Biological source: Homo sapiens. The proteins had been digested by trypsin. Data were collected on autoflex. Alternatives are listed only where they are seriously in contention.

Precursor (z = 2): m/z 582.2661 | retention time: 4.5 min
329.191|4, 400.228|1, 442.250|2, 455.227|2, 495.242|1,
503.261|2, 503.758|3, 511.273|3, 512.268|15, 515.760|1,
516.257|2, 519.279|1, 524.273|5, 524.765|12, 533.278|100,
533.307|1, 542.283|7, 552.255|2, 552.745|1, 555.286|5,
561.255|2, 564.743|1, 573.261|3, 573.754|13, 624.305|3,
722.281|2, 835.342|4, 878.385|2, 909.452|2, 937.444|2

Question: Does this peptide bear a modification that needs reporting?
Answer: Yes. Modification list: phosphorylation on S4.

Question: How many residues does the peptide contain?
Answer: A total of 9 residues.

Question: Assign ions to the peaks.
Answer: [(329.19, "y3 +GPR"), (555.29, "y5 +PE"), (722.28, "y6 +S(ph)"), (878.39, "y7 +R"), (442.25, "b3 +RER"), (835.34, "b6 +S(ph)PE"), (624.31, "y6-H3PO4"), (909.45, "y8-H3PO4"), (455.23, "y8-H3PO4++"), (511.27, "b4-H3PO4"), (533.28, "parent-H3PO4++"), (573.26, "parent-H2O++"), (573.75, "parent-NH3++")]

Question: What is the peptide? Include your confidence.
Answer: RERS(ph)PEGPR
Conf.: confident

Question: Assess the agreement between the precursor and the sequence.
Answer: Using the theoretical m/z of 582.2695, one obtains an error of -5.8 ppm.

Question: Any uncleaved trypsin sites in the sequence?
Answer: No cut occurred after R1 and R3, so the count is 2.